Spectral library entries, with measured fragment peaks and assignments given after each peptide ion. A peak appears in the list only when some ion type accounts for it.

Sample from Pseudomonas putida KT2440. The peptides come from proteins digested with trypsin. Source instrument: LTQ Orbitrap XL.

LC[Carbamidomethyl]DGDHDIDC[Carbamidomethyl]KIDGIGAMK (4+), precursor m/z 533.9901
147.112 = 36.0 <y1>
274.120 = 11.4 <b2>
276.064 = 11.3 <int. C[Carbamidomethyl]D>
278.154 = 19.9 <y2>
289.130 = 5.1 <int. C[Carbamidomethyl]K>
406.213 = 30.6 <y4>
546.779 = 58.2 <y10²⁺>
576.318 = 46.5 <y6>
673.955 = 28.2 <y18³⁺>
691.343 = 100.0 <y7>
804.429 = 58.9 <y8>
Confidence: 99%

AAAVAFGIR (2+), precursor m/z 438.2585
72.081 = 66.6 <V immonium>
86.097 = 100.0 <L/I immonium>
115.087 = 50.8 <a2>
120.080 = 9.9 <F immonium>
143.081 = 71.1 <b2>
143.117 = 35.9 <int. AV-CO>
171.112 = 26.9 <int. AV>
175.119 = 22.3 <y1>
214.118 = 58.2 <b3>
492.292 = 29.0 <y4>
563.328 = 96.7 <y5>
662.400 = 25.9 <y6>
733.434 = 32.4 <y7>
Confidence: 99%

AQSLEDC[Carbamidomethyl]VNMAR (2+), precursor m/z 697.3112
104.053 = 3.6 <M immonium>
173.127 = 8.1 <int. SL-CO>
175.089 = 23.9 <int. MA-CO>
175.118 = 13.4 <y1>
183.076 = 41.6 <b2-NH3>
200.102 = 79.0 <b2>
201.122 = 3.6 <int. SL>
203.085 = 17.6 <int. MA>
246.154 = 3.4 <y2>
269.124 = 23.7 <b3-H2O>
287.135 = 21.9 <b3>
491.239 = 14.8 <y4>
750.338 = 23.3 <y6>
865.360 = 46.2 <y7>
994.404 = 55.3 <y8>
1107.488 = 24.2 <y9>
1194.522 = 100.0 <y10>
Confidence: 99%